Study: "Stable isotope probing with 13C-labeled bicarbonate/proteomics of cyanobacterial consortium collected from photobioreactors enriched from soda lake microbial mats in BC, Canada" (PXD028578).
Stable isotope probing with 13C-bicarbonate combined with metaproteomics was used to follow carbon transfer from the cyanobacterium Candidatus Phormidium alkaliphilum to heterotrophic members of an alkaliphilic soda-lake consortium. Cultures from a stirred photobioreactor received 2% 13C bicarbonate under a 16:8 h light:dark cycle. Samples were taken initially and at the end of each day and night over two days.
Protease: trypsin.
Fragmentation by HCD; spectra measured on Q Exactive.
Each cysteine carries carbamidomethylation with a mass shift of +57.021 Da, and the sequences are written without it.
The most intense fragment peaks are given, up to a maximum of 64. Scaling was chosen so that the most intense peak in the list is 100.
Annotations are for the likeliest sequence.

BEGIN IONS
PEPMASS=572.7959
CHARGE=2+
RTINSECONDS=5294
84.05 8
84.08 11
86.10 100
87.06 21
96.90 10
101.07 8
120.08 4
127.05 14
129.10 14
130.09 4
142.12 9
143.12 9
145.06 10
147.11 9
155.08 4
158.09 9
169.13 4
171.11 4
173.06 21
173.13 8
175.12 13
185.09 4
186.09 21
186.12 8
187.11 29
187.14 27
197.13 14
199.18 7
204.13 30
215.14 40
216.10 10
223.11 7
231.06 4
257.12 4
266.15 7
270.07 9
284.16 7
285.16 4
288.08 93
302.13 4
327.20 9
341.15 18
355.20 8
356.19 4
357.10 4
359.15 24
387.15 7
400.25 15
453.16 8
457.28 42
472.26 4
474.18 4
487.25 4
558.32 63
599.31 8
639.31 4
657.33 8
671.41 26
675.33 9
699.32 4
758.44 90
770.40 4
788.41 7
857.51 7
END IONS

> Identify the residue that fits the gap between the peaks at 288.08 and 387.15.
The peaks are 99.07 apart, matching valine (V) with residue mass 99.07.

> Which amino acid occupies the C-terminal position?
K = lysine.

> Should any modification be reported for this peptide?
The answer is no.

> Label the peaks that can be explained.
ion	m/z
y1	147.11
y2	204.13
y4	400.25
y5	457.28
y6	558.32
y7	671.41
y8	758.44
y9	857.51
b2	173.06
b3	288.08
b4	387.15
b5	474.18
y1-18	129.10
y1-17	130.09
y2-18	186.12
y2-17	187.11
y7-18(2+)	327.20
b3-18	270.07
a2	145.06
a4	359.15
internal-GP	155.08
internal-PV-28	169.13
internal-IT-28	187.14
internal-PV	197.13
internal-IT	215.14
internal-DD	231.06
internal-DVS	302.13
internal-TGPV	355.20
immonium K-17	84.08
immonium L/I	86.10

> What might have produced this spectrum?
GDDVSITGPVGK
How sure: 99%

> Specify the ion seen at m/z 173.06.
m/z 173.06 is b2: the first 2 residues (GD), charge 1+.

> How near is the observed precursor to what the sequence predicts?
Expected m/z 572.7959; deviation +0.1 ppm.

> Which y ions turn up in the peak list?
y1, y2, y4, y5, y6, y7, y8 and y9.

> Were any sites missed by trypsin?
Zero missed sites.